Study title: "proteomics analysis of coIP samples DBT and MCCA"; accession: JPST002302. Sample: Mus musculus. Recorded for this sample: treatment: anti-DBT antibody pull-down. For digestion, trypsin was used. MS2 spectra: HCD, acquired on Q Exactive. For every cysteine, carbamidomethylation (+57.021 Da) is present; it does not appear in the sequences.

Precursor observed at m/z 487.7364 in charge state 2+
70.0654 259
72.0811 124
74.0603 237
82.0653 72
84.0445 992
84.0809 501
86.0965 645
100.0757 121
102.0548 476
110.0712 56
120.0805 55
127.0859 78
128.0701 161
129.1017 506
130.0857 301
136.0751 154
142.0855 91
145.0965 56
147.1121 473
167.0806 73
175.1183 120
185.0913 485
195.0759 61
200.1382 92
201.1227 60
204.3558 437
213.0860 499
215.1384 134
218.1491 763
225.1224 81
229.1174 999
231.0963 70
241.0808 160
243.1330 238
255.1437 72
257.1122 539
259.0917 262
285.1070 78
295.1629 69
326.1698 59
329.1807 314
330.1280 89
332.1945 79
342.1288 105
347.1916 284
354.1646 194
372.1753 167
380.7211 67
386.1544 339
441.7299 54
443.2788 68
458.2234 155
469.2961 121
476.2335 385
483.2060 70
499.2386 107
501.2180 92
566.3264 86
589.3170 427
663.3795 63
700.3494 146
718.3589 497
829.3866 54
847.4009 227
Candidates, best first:
- [Delta:H(2)C(2)]-TEELEEAK (prob. 85%)
Modified residues: an acetaldehyde adduct on the N-terminus
Calculated mass: 973.4604 Da
Explained intensity: 76%
Backbone bonds with an ion: 7 of 7
Fragment assignments: 74.0603 T immonium, 84.0445 E-H2O immonium, 84.0809 K-NH3 immonium, 86.0965 L/I immonium, 100.0757 a1, 102.0548 E immonium, 128.0701 b1, 129.1017 y1-H2O, 130.0857 y1-NH3, 147.1121 y1, 200.1382 y2-H2O, 201.1227 y2-NH3, 215.1384 int EL-CO, 218.1491 y2, 225.1224 int EL-H2O, 229.1174 a2, 231.0963 int EE-CO, 241.0808 int EE-H2O, 243.1330 int EL, 257.1122 b2, 259.0917 int EE, 295.1629 y5^2+, 329.1807 y3-H2O, 330.1280 int EEA, 347.1916 y3, 354.1646 int EEL-H2O, 372.1753 int EEL, 386.1544 b3, 458.2234 y4-H2O, 476.2335 y4, 499.2386 b4, 501.2180 int EELE, 589.3170 y5, 700.3494 y6-H2O, 718.3589 y6, 829.3866 y7-H2O, 847.4009 y7